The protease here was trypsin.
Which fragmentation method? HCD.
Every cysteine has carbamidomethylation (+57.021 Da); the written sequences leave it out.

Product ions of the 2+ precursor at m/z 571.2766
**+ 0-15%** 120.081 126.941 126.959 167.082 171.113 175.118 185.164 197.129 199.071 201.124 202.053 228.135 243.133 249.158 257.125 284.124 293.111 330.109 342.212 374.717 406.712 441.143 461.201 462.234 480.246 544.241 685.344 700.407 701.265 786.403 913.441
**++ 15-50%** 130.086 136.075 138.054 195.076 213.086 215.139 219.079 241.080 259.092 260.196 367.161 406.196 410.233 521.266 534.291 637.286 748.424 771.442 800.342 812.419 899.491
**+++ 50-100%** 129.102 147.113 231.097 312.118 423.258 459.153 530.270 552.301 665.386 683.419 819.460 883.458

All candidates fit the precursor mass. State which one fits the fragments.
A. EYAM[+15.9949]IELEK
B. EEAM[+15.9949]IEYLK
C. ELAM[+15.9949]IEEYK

B fits best.

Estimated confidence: confident, 99%
Peak assignments:
| m/z | ion |
|---|---|
| 147.11 | y1 |
| 260.20 | y2 |
| 423.26 | y3 |
| 552.30 | y4 |
| 665.39 | y5 |
| 812.42 | y6 |
| 406.71 | y6++ |
| 883.46 | y7 |
| 259.09 | b2 |
| 129.10 | y1-H2O |
| 130.09 | y1-NH3 |
| 534.29 | y4-H2O |
| 748.42 | y6-CH4SO |
| 374.72 | y6-CH4SO++ |
| 819.46 | y7-CH4SO |
| 241.08 | b2-H2O |
| 312.12 | b3-H2O |
| 459.15 | b4-H2O |
| 231.10 | a2 |
| 215.14 | IE-CO internal |
| 219.08 | AM[+15.9949] internal |
| 243.13 | IE internal |
| 293.11 | EY internal |
| 406.20 | IEY internal |
| 136.08 | imm Y |